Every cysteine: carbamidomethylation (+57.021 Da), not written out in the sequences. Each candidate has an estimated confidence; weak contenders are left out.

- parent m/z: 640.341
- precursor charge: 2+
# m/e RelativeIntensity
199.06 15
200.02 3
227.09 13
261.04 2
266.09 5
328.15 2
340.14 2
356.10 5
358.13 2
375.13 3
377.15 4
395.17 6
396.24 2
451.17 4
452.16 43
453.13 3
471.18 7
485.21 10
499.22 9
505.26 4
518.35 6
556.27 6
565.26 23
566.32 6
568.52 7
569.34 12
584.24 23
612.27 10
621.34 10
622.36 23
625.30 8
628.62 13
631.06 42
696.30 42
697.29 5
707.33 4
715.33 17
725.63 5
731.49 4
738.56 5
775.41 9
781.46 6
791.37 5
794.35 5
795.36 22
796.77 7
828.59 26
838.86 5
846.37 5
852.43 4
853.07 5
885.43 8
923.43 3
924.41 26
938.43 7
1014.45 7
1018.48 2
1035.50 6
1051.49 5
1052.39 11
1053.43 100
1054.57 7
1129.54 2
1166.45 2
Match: LIEEVMIGEDK(+4) [0.99]
Modifications: a SILAC label on K11 | Monoisotopic mass: 1278.6679 Da | Protein match: T-complex protein 1 subunit beta (CCT2, P78371) | Protein positions: 348-358 | Observed mass: 1278.667 Da | Residues the ladder does not order: none
Labelled peaks: y9 = 1053.43 | y4 = 452.16 | prec-H2O++ = 631.06 | y6 = 696.30 | b7 = 828.59 | y8 = 924.41 | b5 = 584.24 | y5 = 565.26 | y7 = 795.36 | b6 = 715.33 | a2 = 199.06 | b2 = 227.09 | b4 = 485.21 | b8 = 885.43 | y9 13C = 1054.57 | b9 = 1014.45 | y3 = 395.17 | a5 = 556.27 | y9-H2O = 1035.50 | y2 = 266.09 | b3 = 356.10 | y3-H2O = 377.15 | y4 13C = 453.13 | a3 = 328.15 | y10 = 1166.45 | b10 = 1129.54 | y3 13C = 396.24

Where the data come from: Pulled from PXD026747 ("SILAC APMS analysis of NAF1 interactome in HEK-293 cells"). The material is from Homo sapiens. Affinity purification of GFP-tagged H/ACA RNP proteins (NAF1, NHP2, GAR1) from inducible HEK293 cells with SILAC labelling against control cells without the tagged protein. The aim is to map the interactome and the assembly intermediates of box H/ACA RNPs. Sample details: strain: Flp-In T-REx 293; material: cells; time: 3 h induction. Proteins were proteolysed with trypsin. For these measurements the instrument was LTQ Orbitrap Elite. Fragment tolerance: 0.5 m/z.